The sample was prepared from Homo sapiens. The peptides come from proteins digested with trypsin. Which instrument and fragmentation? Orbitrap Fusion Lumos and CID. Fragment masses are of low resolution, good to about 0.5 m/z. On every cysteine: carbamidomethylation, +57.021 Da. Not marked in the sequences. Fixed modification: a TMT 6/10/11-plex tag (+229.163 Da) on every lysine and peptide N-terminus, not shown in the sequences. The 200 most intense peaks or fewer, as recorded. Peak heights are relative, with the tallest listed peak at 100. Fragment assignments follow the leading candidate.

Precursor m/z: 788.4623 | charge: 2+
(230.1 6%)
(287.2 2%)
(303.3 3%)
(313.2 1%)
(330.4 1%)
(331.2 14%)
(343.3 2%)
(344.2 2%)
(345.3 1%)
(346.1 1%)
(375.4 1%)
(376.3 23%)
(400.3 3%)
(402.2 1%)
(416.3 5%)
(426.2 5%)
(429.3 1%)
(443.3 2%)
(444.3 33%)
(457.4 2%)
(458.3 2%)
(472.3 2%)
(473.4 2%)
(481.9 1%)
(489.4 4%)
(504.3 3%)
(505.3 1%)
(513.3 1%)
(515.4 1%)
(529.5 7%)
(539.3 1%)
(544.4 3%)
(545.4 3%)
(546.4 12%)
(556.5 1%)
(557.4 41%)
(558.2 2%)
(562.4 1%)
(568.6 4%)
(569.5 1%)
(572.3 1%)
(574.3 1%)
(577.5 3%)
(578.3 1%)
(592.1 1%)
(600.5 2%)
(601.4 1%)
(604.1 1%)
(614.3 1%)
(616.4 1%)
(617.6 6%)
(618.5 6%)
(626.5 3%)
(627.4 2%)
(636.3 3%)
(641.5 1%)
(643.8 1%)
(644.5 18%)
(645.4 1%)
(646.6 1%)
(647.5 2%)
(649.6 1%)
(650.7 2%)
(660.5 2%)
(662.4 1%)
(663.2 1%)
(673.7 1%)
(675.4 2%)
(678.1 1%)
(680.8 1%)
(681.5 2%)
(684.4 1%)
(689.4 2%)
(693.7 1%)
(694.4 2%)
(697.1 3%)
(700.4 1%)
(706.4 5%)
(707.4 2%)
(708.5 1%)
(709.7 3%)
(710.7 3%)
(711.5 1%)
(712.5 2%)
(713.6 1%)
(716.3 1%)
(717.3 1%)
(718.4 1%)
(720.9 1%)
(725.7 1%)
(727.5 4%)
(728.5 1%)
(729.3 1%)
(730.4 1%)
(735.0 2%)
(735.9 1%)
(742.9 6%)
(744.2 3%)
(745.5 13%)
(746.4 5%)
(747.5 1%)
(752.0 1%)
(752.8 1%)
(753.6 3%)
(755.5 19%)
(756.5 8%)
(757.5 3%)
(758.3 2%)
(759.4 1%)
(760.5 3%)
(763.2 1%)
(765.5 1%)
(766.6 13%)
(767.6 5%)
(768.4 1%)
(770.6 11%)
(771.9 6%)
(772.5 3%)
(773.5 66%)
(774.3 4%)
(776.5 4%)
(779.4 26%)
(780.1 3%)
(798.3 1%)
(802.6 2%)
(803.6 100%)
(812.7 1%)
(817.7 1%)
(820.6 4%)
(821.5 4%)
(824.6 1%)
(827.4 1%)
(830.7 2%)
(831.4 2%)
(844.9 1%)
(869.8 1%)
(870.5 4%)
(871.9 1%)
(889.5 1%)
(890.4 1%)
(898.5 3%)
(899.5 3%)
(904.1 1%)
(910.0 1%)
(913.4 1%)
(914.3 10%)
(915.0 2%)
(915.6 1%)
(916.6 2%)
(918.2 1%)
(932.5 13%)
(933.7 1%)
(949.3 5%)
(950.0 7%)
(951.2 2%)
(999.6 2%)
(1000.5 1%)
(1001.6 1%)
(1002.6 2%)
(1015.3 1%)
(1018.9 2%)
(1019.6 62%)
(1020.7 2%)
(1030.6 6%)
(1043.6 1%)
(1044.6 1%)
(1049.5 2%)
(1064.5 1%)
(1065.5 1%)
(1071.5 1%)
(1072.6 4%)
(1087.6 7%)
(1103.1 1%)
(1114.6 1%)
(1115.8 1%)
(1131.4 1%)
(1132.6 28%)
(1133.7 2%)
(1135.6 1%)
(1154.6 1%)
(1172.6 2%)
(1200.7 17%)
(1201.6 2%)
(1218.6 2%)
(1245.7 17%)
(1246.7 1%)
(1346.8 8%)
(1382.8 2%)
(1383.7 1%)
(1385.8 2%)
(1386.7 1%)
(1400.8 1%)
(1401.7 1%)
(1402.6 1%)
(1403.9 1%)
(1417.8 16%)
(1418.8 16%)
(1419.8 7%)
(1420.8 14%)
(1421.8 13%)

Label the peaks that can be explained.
{"303.3": "a(1)", "331.2": "b(1)", "376.3": "y(1)", "416.3": "a(2)", "426.2": "b(2)-H2O", "444.3": "b(2)", "489.4": "y(2)", "546.4": "y(3)", "557.4": "b(3)", "558.2": "b(3) iso1", "626.5": "b(4)-H2O", "644.5": "b(4)", "645.4": "b(4) iso1", "706.4": "y(4)", "707.4": "y(4) iso1", "745.5": "a(5)", "755.5": "b(5)-H2O", "756.5": "b(5)-H2O iso1", "773.5": "b(5)", "774.3": "b(5) iso1", "779.4": "precursor-H2O^2", "803.6": "y(5)", "870.5": "b(6)", "932.5": "y(6)", "933.7": "y(6) iso1", "1019.6": "y(7)", "1020.7": "y(7) iso1", "1030.6": "b(7)", "1087.6": "b(8)", "1132.6": "y(8)", "1133.7": "y(8) iso1", "1200.7": "b(9)", "1201.6": "b(9) iso1", "1245.7": "y(9)", "1246.7": "y(9) iso1"}

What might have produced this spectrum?
TLISEPCGIK
Est. probability: 0.99

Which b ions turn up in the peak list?
b1, b2, b3, b4, b5, b6, b7, b8 and b9.

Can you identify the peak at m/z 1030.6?
m/z 1030.6 = b(7); the first 7 residues (TLISEPC), charge 1+.